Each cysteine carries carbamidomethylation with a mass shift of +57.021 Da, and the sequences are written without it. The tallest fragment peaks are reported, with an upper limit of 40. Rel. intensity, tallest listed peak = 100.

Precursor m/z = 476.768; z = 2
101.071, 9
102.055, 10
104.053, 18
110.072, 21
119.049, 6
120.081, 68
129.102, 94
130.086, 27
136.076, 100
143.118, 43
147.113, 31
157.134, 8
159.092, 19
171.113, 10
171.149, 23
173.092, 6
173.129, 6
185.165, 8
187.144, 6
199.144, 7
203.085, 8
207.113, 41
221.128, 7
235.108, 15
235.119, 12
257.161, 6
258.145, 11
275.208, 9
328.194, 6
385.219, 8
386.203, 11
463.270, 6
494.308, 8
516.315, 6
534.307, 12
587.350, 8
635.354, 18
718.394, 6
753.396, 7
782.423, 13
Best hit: GLFTAGMKK - 99%
Calculated monoisotopic mass: 951.5212 Da
Intensity explained: 47%
Backbone bonds with an ion: 6 of 8
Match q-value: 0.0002
Protein's organism: Mus musculus
Measured neutral mass: 951.521 Da
Order not fixed by the main ion series: G1-L2, G6-M7
Labelled peaks: 147.113: y1, 275.208: y2, 463.270: y4, 534.307: y5, 635.354: y6, 782.423: y7, 171.113: b2, 129.102: y1-H2O, 130.086: y1-NH3, 143.118: a2, 104.053: imm. M, 120.081: imm. F

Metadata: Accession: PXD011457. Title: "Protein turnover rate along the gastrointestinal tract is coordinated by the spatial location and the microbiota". Source organism: Mus musculus. The study measures protein turnover and expression of intestinal epithelial cell proteins in mice by in vivo stable isotope labelling over time. Five intestinal segments are compared, and germ-free mice are compared with conventionally raised mice. Experimental condition: fraction: SAX fraction pH 11. The digest was prepared with trypsin. Fragment ions were generated by HCD.